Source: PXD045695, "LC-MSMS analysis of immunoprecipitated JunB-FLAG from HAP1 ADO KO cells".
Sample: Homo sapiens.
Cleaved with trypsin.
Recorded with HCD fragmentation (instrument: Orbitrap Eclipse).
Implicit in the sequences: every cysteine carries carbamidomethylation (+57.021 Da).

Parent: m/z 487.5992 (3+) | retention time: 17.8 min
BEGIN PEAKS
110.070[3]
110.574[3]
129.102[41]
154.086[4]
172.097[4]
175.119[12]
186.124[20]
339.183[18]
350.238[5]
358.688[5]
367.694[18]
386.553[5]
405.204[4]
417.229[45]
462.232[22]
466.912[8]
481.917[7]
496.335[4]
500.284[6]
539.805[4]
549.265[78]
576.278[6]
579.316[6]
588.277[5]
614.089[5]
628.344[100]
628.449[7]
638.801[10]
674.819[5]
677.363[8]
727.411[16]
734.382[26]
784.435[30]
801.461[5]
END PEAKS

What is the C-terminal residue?
That is arginine (R).

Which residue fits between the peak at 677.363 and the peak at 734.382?
The two peaks differ by 57.019; this matches glycine (G), residue mass 57.021.

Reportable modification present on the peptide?
No, none to report.

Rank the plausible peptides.
TRLAADVGKSGTER
Probability correct: 0.99
Not ruled out: none in contention

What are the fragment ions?
175.119: y1+
462.232: y4+
549.265: y5+
677.363: y6+
339.183: y6++
734.382: y7+
367.694: y7++
417.229: y8++
186.124: b3++
628.344: b6+
727.411: b7+
784.435: b8+
500.284: b10++
579.316: b12++
358.688: y7-H2O++

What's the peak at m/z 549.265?
The peak at m/z 549.265 is assigned to y5+, which represents the last 5 residues (SGTER), charge 1+.

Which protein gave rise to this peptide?
ADP/ATP translocase 3 (SLC25A6, P12236), residues 139 to 152.